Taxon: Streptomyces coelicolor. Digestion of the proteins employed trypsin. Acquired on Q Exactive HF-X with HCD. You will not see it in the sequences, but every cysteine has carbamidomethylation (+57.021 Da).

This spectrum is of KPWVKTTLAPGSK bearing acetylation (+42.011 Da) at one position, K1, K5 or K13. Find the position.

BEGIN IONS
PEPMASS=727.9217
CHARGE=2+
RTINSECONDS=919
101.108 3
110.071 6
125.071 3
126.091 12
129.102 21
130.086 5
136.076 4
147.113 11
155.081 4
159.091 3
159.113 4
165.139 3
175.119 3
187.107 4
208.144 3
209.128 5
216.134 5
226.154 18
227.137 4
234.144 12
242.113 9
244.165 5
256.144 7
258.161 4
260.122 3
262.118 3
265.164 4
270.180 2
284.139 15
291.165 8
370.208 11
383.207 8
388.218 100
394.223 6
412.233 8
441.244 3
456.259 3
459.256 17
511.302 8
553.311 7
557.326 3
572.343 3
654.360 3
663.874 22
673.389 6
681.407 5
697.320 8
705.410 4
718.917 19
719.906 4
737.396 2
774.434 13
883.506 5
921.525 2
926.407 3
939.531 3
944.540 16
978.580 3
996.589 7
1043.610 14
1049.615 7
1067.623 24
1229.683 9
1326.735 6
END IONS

K5 carries the modification: KPWVK(ac)TTLAPGSK. Compatible with b2+ at 226.154, y12++ at 663.874 and y9+ at 944.540: K5. Not compatible: K1. On the basis of y4+ at 388.218, y5+ at 459.256 and b9+ at 1067.623, the site that fits is K5, not K13.

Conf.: high, 99%
Ions assigned: y1+ at 147.113, y2+ at 234.144, y3+ at 291.165, y4+ at 388.218, y5+ at 459.256, y6+ at 572.343, y7+ at 673.389, y8+ at 774.434, y9+ at 944.540, y10+ at 1043.610, y11+ at 1229.683, y12+ at 1326.735, y12++ at 663.874, b2+ at 226.154, b3+ at 412.233, b4+ at 511.302, b5+ at 681.407, b7+ at 883.506, b8+ at 996.589, b9+ at 1067.623, y1-H2O+ at 129.102, y1-NH3+ at 130.086, y2-H2O+ at 216.134, y4-H2O+ at 370.208, y5-H2O+ at 441.244, b2-H2O+ at 208.144, b2-NH3+ at 209.128, b3-H2O+ at 394.223, b8-H2O+ at 978.580, b9-H2O+ at 1049.615, a1+ at 101.108, prec-H2O++ at 718.917, int(PG) at 155.081, int(PGS) at 242.113, int(PW-CO) at 256.144, int(VK(ac)) at 270.180, int(PW) at 284.139, int(PWV) at 383.207, int(WVK(ac)) at 456.259, int(PWVK(ac)) at 553.311, int(PWVK(ac)T) at 654.360, K(ac)-NH3 immonium at 126.091, W immonium at 159.091